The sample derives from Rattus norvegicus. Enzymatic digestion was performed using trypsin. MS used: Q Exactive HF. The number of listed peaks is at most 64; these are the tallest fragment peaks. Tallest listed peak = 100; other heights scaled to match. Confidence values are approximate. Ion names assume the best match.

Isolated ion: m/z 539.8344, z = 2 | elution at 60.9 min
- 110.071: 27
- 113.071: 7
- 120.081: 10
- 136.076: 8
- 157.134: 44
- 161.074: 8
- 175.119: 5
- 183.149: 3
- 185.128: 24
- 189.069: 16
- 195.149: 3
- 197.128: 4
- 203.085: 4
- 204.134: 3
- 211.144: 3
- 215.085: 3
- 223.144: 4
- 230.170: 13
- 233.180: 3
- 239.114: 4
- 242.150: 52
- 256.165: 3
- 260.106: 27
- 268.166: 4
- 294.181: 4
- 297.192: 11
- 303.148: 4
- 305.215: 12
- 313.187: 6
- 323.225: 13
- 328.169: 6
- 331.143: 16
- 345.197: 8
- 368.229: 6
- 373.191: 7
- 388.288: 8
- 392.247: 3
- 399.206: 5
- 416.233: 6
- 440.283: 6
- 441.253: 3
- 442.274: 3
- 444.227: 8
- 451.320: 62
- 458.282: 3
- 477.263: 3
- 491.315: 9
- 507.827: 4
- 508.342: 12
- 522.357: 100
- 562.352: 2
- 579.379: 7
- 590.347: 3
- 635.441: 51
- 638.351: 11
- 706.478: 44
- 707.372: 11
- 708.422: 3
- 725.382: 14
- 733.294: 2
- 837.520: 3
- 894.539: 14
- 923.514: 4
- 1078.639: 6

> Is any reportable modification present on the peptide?
Modified: yes (a TMTpro tag on K8).

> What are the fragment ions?
- a2+, 157.134
- int. GM-CO, 161.074
- b2+, 185.128
- int. GM, 189.069
- int. MA, 203.085
- b3+, 242.150
- int. ALA, 256.165
- int. GMA, 260.106
- tag ion, 305.215
- a4+, 345.197
- b4+, 373.191
- a5+, 416.233
- b5+, 444.227
- y1+, 451.320
- y2+, 522.357
- y3+, 635.441
- y4+, 706.478
- y5+, 837.520
- y6+, 894.539

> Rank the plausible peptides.
AIGMALAK[TMTpro] 99%

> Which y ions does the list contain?
y1, y2, y3, y4, y5 and y6.

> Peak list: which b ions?
b2, b3, b4 and b5.